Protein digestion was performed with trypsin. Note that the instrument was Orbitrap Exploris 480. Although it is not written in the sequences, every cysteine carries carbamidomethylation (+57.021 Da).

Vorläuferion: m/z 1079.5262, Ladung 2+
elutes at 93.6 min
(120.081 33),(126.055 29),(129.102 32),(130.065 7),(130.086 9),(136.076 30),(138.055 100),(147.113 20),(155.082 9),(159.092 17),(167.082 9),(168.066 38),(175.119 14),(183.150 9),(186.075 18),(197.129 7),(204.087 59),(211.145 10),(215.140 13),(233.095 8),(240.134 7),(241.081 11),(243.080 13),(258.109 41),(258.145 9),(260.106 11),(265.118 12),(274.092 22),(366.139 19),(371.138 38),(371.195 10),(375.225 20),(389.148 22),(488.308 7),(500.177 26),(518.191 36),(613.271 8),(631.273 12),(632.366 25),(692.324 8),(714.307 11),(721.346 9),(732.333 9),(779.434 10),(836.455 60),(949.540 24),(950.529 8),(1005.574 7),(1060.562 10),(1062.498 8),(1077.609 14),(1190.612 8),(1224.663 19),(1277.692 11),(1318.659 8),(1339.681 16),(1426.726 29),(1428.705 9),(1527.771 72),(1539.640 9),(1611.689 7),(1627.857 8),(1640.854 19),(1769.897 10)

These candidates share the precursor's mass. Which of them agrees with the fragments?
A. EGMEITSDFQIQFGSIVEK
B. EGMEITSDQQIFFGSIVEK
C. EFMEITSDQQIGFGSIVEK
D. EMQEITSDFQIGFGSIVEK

D - EMQEITSDFQIGFGSIVEK. b and y ions matched in the spectrum: 5 for A, 5 for B, 8 for C and 18 for D.

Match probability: 99%
Ions assigned: 147.113 -> y1, 375.225 -> y3, 488.308 -> y4, 632.366 -> y6, 779.434 -> y7, 836.455 -> y8, 949.540 -> y9, 1077.609 -> y10, 1224.663 -> y11, 1339.681 -> y12, 1426.726 -> y13, 1527.771 -> y14, 1640.854 -> y15, 1769.897 -> y16, 389.148 -> b3, 518.191 -> b4, 631.273 -> b5, 732.333 -> b6, 129.102 -> y1-H2O, 130.086 -> y1-NH3, 258.145 -> y2-H2O, 1060.562 -> y10-NH3, 243.080 -> b2-H2O, 371.138 -> b3-H2O, 500.177 -> b4-H2O, 613.271 -> b5-H2O, 714.307 -> b6-H2O, 233.095 -> a2, 197.129 -> int(IT-H2O), 215.140 -> int(IT), 258.109 -> int(QE), 260.106 -> int(MQ), 371.195 -> int(QEI), 120.081 -> imm F